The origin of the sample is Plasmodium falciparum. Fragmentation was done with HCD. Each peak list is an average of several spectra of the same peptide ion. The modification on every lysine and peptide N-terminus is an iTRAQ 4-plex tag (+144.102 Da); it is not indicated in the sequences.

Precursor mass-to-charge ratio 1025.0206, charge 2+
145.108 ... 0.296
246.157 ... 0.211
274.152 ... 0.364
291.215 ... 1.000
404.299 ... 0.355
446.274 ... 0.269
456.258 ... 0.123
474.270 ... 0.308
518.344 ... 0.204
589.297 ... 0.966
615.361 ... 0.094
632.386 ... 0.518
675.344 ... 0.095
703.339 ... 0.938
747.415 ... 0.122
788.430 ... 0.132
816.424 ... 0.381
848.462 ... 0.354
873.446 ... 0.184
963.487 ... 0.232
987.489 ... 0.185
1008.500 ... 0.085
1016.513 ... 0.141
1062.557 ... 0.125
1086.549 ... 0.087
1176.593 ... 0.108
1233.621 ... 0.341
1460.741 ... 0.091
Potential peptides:
- ESIDNLGNVDTDNNIK [0.99]
PTMs: only the fixed ones | Chemical formula: C79[13C]6H141N23[15N]2O33 | Monoisotopic mass: 2048.0266 Da | Explained intensity: 99% | Backbone bonds with an ion: 14 of 15 | Order taken from the database: S2-I3
Annotation: [(291.215, "y1"), (589.297, "b4"), (703.339, "b5"), (632.386, "y4"), (816.424, "b6"), (274.152, "b1"), (404.299, "y2"), (848.462, "y6"), (1233.621, "y10"), (474.270, "b3"), (145.108, "cleaved tag"), (446.274, "a3"), (963.487, "y7"), (246.157, "a1"), (518.344, "y3"), (987.489, "b8"), (873.446, "b7"), (1016.513, "p-NH3(2+)"), (788.430, "a6"), (1062.557, "y8"), (456.258, "b3-H2O"), (747.415, "y5"), (1176.593, "y9"), (675.344, "a5"), (615.361, "y4-NH3"), (1460.741, "y12"), (1086.549, "b9")]